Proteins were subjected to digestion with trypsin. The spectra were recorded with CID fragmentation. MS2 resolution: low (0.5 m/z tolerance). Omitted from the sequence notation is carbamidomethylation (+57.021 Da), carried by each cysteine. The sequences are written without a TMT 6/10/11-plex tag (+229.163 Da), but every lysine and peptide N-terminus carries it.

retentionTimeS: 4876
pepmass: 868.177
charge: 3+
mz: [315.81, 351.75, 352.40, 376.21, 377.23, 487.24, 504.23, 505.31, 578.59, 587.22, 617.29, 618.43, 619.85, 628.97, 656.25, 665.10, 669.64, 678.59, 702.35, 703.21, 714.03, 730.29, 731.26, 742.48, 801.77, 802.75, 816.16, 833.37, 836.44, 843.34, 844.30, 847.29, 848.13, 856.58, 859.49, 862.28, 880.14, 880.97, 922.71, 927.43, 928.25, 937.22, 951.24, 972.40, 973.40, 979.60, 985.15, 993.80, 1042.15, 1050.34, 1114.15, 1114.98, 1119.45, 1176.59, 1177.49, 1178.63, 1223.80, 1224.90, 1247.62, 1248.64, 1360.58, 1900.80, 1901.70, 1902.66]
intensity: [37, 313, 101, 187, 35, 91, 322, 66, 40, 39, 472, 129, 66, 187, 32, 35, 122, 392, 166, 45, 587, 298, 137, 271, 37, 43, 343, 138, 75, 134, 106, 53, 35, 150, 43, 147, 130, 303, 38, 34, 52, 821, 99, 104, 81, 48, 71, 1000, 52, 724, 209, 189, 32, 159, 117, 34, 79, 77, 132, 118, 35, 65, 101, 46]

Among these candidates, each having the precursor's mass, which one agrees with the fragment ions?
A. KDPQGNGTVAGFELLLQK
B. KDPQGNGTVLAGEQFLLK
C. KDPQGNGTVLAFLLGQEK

Candidate A. Matched b and y ions by option: 27 for A, 13 for B and 15 for C.

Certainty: 99%
Assigned peaks:
| m/z | ion |
|---|---|
| 351.75 | b2++ |
| 376.21 | y1+ |
| 377.23 | y1+ isotope |
| 487.24 | y2-NH3+ |
| 504.23 | y2+ |
| 505.31 | y2+ isotope |
| 587.22 | b1+ |
| 617.29 | y3+ |
| 618.43 | y3+ isotope |
| 628.97 | b8++ |
| 669.64 | b9-H2O++ or b9-NH3++ |
| 678.59 | b9++ |
| 702.35 | b2+ |
| 703.21 | b2+ isotope |
| 714.03 | b10++ |
| 730.29 | y4+ |
| 731.26 | y4+ isotope |
| 742.48 | b11++ |
| 816.16 | b12++ |
| 843.34 | y5+ |
| 862.28 | prec-H2O+++ |
| 880.97 | b13++ |
| 927.43 | b4+ |
| 937.22 | b14++ |
| 951.24 | y16++ |
| 972.40 | y6+ |
| 973.40 | y6+ isotope |
| 993.80 | b15++ |
| 1050.34 | b16++ |
| 1114.15 | b17++ |
| 1119.45 | y7+ |
| 1176.59 | y8+ |
| 1177.49 | y8+ isotope |
| 1247.62 | y9+ |
| 1248.64 | y9+ isotope |